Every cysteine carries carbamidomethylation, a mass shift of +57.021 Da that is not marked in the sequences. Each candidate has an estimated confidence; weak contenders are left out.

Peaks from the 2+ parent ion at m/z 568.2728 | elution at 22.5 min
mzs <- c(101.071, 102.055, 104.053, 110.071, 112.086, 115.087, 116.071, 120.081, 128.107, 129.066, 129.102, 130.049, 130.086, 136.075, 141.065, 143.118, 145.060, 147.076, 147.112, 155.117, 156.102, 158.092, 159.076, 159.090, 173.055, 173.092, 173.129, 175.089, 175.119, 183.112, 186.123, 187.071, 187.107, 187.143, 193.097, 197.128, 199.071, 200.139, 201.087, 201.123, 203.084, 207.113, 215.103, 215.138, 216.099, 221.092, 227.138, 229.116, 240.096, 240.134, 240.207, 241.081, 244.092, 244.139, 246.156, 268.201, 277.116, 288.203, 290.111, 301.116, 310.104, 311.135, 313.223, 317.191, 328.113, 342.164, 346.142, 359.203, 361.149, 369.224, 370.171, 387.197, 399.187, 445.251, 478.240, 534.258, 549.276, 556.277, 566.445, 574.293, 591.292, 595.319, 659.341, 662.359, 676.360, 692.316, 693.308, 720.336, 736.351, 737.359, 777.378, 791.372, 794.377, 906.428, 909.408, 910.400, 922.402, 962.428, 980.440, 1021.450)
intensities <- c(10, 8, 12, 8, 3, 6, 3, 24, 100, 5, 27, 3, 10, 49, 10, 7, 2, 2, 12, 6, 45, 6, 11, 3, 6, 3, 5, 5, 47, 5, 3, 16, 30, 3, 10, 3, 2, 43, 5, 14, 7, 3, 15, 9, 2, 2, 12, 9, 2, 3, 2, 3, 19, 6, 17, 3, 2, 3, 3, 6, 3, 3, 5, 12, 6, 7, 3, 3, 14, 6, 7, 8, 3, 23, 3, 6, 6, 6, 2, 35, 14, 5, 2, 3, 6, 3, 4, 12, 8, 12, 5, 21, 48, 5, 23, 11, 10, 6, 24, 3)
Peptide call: [Acetyl]-IADGYEQAAR
Reliability: 99%
Modified residues: acetylation on the N-terminus | Monoisotopic mass: 1134.5306 Da | Matched intensity: 53% | Bonds covered: 9 of 9 | Protein match: T-complex protein 1 subunit epsilon (CCT5, P48643) | Residues: 133-142
Fragment assignments: 128.11 = a1, 136.08 = immonium Y, 794.38 = y7, 175.12 = y1, 156.10 = b1, 574.29 = y5, 980.44 = y9, 909.41 = y8, 445.25 = y4, 244.09 = int ADG, 246.16 = y2, 187.07 = int AD, 720.34 = y6-17, 227.14 = b2, 737.36 = y6, 317.19 = y3, 159.08 = int AD-28, 193.10 = int GY-28, 101.07 = immonium Q, 102.06 = immonium E, 342.16 = b3, 556.28 = y5-18, 962.43 = y9-18, 173.06 = int DG, 158.09 = y1-17, 399.19 = b4, 112.09 = immonium R-17, 221.09 = int GY, 145.06 = int DG-28

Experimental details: The sample analysed here came from Homo sapiens. Proteins were proteolysed with trypsin. Ion dissociation was performed by HCD.